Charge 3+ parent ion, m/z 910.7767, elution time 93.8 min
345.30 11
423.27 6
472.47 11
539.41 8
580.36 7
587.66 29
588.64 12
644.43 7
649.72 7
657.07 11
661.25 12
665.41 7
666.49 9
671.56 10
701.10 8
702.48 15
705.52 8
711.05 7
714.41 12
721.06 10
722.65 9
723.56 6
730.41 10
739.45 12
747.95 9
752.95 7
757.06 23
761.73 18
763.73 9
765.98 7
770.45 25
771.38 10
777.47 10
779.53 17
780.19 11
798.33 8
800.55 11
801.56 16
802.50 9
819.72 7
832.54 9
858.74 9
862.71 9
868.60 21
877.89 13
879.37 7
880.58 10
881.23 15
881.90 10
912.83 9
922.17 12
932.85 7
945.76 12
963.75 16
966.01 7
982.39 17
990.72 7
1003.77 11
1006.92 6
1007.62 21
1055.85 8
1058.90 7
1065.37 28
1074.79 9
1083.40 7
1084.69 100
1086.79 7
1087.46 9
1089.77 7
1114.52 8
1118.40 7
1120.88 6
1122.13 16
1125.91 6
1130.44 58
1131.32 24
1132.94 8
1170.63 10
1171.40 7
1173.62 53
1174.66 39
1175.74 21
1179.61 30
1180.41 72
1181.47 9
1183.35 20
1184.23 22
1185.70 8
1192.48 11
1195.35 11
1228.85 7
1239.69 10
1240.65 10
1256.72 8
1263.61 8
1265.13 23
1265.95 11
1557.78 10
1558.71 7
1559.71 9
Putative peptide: TTGIVMDSGDGVSHTVPIYEGFTLPH (confidence 99%)
Modified residues: none
Molecular formula: C121H184N30O40S
Explained intensity: 25%
Bond coverage: 10 of 25
Observed mass: 2729.308 Da
Termini: one end was not made by the enzyme
Order not shown by the fragments: T1-I4, M6-D7, G9-V16, P17-Y19, E20-G21, P25-H26
Peak labels: b5 (472.47) | b15-H2O(2+) (721.06) | b16-H2O(2+) (770.45) | b16(2+) (779.53) | y7 (800.55) | y18(2+) (963.75) | b19(2+) (966.01) | y19(2+) (1006.92) | b21(2+) (1058.90) | y21(2+) (1130.44) | b22(2+) (1132.94) | y10 (1173.62) | y10 isotope (1174.66) | y22(2+) (1179.61) | b23(2+) (1183.35) | b24(2+) (1239.69) | b16 (1557.78) | b16 isotope (1558.71)

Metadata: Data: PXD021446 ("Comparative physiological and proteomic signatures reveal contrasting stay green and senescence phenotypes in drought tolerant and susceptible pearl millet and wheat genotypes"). Species listed for the study: Triticum aestivum and [Pennisetum] glaucum subsp. monodii. Digest: trypsin. These are CID spectra acquired on LTQ Orbitrap Elite. Fragment masses are of low resolution, good to about 0.5 m/z.